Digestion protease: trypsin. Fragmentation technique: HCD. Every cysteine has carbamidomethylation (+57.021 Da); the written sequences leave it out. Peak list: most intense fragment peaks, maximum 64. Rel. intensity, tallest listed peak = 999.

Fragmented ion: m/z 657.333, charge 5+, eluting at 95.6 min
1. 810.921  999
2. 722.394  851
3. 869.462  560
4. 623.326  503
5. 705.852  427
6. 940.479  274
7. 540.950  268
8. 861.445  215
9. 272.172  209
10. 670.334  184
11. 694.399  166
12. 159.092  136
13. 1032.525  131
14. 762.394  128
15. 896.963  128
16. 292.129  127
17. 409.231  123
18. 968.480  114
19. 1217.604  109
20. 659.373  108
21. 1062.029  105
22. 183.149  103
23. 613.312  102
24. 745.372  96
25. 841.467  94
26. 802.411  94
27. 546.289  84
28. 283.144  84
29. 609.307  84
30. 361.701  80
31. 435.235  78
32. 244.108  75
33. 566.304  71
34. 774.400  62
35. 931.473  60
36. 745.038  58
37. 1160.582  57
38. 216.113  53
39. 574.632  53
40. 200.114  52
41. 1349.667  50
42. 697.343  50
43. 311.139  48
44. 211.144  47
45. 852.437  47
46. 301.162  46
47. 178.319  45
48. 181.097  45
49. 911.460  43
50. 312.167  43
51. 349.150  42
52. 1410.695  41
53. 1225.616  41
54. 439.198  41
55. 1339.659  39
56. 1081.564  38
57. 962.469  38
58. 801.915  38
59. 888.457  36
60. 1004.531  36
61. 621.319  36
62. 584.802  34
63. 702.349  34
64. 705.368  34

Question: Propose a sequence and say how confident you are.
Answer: (carb)-RTPPAGVFYQGWSATPIANGSLGHDIHHPR - high

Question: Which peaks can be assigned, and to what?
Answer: 272.17 [y2 +PR], 409.23 [y3 +H], 546.29 [y4 +H], 659.37 [y5 +I], 774.40 [y6 +D], 911.46 [y7 +H], 968.48 [y8 +G], 1081.56 [y9 +L], 584.80 [y10^2 +S], 1225.62 [y11 +G], 613.31 [y11^2], 1339.66 [y12 +N], 670.33 [y12^2], 1410.70 [y13 +A], 705.85 [y13^2], 762.39 [y14^2 +I], 810.92 [y15^2 +P], 540.95 [y15^3], 861.45 [y16^2 +T], 574.63 [y16^3], 896.96 [y17^2 +A], 940.48 [y18^2 +S], 1062.03 [y20^2 +GW], 200.11 [b1 +(carb)-R], 301.16 [b2 +T], 566.30 [b5 +PPA], 623.33 [b6 +G], 312.17 [b6^2], 722.39 [b7 +V], 361.70 [b7^2], 869.46 [b8 +F], 435.24 [b8^2], 1032.53 [b9 +Y], 1160.58 [b10 +Q], 1217.60 [b11 +G], 609.31 [b11^2], 702.35 [b12^2 +W], 697.34 [y13-NH3^2], 801.92 [y15-H2O^2], 802.41 [y15-NH3^2], 888.46 [y17-NH3^2], 931.47 [y18-H2O^2], 705.37 [b7-NH3], 852.44 [b8-NH3], 694.40 [a7], 841.47 [a8], 1004.53 [a9], 183.15 [internal PI-CO], 211.14 [internal PI], 216.11 [internal GW-CO], 244.11 [internal GW], 283.14 [internal FY-CO], 292.13 [internal YQ], 311.14 [internal FY], 349.15 [internal YQG], 439.20 [internal FYQ], 159.09 [immonium W]

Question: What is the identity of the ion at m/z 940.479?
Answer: Ion: y18^2. m/z: 940.479. Corresponds to the last 18 residues (SATPIANGSLGHDIHHPR), charge 2+.

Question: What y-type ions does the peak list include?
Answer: y2, y3, y4, y5, y6, y7, y8, y9, y10, y11, y12, y13, y14, y15, y16, y17, y18 and y20.